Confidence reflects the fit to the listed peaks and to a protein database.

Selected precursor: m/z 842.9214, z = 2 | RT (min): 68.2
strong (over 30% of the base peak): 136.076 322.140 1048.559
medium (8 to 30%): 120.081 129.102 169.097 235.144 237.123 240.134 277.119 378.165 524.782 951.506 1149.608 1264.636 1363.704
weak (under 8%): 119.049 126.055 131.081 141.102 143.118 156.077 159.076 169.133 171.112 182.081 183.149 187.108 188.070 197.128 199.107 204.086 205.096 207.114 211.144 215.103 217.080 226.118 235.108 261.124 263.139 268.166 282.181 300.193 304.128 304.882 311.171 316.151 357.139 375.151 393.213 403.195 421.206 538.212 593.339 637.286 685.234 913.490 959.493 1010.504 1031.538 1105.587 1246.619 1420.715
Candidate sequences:
1. SAYVDTPPNFRSIFA [0.99]
Modified residues: none; Error: +1.5 ppm; Explained intensity: 74%; Source protein: Myofilin (HERILL_LOCUS15006, A0A7R8V4S6); Taxon: Hermetia illucens; Residues the ladder does not order: S1-A2, P8-F10, R11-I13, F14-A15
Labelled peaks:
m/z 237.123: y2 +FA
m/z 593.339: y5 +RSI
m/z 951.506: y8 +PNF
m/z 1048.559: y9 +P
m/z 524.782: y9^2
m/z 1149.608: y10 +T
m/z 1264.636: y11 +D
m/z 1363.704: y12 +V
m/z 159.076: b2 +SA
m/z 322.140: b3 +Y
m/z 421.206: b4 +V
m/z 637.286: b6 +DT
m/z 1031.538: y9-17
m/z 1246.619: y11-18
m/z 304.128: b3-18
m/z 403.195: b4-18
m/z 131.081: a2
m/z 393.213: a4
m/z 171.112: internal-TP-28
m/z 187.108: internal-VD-28
m/z 199.107: internal-TP
m/z 207.114: internal-AY-28
m/z 215.103: internal-VD
m/z 217.080: internal-DT
m/z 235.108: internal-AY
m/z 235.144: internal-YV-28
m/z 263.139: internal-YV
m/z 316.151: internal-VDT
m/z 378.165: internal-YVD
m/z 120.081: immonium F
m/z 136.076: immonium Y

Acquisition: Sample organism: Hermetia illucens. The study looks for antimicrobial peptides that black soldier fly larvae make when challenged with the sulfate-reducing bacterium Desulfovibrio vulgaris. Fifth-instar larvae injected with D. vulgaris were compared with untreated control larvae by peptidomics, and upregulated peptides were screened as antimicrobial candidates. Recorded for this sample: material: whole larvae; time: fifth-instar larvae, 24 h after challenge; treatment: untreated control; extract: 8 M urea lysate, ultrafiltration filtrate (peptides). Peptides analyzed as is, no protease digest. Fragmentation was carried out by HCD, with Q Exactive HF-X as the instrument.